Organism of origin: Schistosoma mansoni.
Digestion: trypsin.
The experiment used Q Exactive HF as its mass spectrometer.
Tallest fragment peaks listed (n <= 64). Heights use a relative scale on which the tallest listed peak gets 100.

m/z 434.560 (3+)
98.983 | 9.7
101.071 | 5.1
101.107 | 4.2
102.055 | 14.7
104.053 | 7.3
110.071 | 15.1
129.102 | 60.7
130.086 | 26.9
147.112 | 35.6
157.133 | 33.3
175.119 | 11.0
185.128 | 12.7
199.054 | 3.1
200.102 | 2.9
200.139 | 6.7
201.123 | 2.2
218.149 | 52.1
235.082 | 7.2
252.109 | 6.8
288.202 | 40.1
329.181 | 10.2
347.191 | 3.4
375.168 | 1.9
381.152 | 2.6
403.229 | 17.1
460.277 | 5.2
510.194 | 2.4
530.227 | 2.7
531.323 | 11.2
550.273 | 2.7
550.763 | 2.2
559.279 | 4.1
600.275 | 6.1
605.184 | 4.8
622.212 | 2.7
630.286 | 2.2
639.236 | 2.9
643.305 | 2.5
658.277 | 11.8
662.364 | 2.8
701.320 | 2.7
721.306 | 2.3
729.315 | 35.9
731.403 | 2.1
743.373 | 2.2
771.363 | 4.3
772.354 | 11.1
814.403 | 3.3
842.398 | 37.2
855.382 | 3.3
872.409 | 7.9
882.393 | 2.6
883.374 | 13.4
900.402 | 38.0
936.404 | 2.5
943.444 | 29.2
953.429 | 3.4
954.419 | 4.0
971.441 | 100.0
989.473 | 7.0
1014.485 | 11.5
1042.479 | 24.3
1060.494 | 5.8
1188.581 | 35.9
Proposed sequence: LAQERDEIEAK [0.99]
Modified residues: none
Share of listed intensity explained: 42%
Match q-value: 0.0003
From protein: Putative merlin/moesin/ezrin/radixin (G4VND1)
Protein's organism: Schistosoma mansoni
Precursor neutral mass: 1300.658 Da
Labelled peaks: 147.112 y1, 218.149 y2, 347.191 y3, 460.277 y4, 559.279 y9^2+, 1188.581 y10, 185.128 b2, 842.398 b7, 129.102 y1-H2O, 130.086 y1-NH3, 200.139 y2-H2O, 201.123 y2-NH3, 329.181 y3-H2O, 550.273 y9-H2O^2+, 550.763 y9-NH3^2+, 157.133 a2, 814.403 a7, 101.071 immonium Q, 101.107 immonium K, 102.055 immonium E
Another precursor seems to contribute: NHEEEMKDLR/3 at m/z 434.20, with 175.119 y1, 252.109 b2, 288.202 y2, 381.152 b3, 403.229 y3, 510.194 b4, 531.323 y4, 639.236 b5, 662.364 y5